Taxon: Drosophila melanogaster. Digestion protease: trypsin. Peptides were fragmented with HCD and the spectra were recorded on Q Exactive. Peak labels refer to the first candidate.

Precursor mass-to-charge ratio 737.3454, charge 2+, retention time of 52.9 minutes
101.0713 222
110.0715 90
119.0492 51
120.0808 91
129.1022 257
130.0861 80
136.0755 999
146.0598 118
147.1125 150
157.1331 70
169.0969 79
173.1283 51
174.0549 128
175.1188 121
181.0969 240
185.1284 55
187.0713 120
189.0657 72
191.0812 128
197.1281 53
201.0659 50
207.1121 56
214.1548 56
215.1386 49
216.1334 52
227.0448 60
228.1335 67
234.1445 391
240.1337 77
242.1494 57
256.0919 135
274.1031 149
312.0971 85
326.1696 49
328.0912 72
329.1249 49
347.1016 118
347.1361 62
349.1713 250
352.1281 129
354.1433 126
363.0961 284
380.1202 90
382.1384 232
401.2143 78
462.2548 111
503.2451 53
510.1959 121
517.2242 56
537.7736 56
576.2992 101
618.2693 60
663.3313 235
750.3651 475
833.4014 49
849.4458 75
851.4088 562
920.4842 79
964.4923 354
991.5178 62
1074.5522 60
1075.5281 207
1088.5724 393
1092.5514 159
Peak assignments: 147.11 is y(1), 234.14 is y(2), 349.17 is y(3), 462.25 is y(4), 576.30 is y(5), 663.33 is y(6), 750.37 is y(7), 851.41 is y(8), 964.49 is y(9), 1092.55 is y(10), 382.14 is b(2), 510.20 is b(3), 129.10 is y(1)-H2O, 130.09 is y(1)-NH3, 216.13 is y(2)-H2O, 833.40 is y(8)-H2O, 1075.53 is y(10)-NH3, 537.77 is y(10)-H2O++, 354.14 is a(2), 197.13 is LT-H2O internal, 214.15 is QL-CO internal, 215.14 is LT internal, 228.13 is NL internal, 242.15 is QL internal, 347.14 is W[Dioxidation]Q internal, 101.07 is immonium Q, 136.08 is immonium Y
First choice: YW[Dioxidation]QLTSSNLDSK - probable
Chemical formula: C64H96N16O24; Theoretical neutral mass: 1472.6783 Da; Precursor mass error: -1.4 ppm; Matched intensity: 60%; Measured neutral mass: 1472.676 Da; Order not fixed by the main ion series: Y1-W2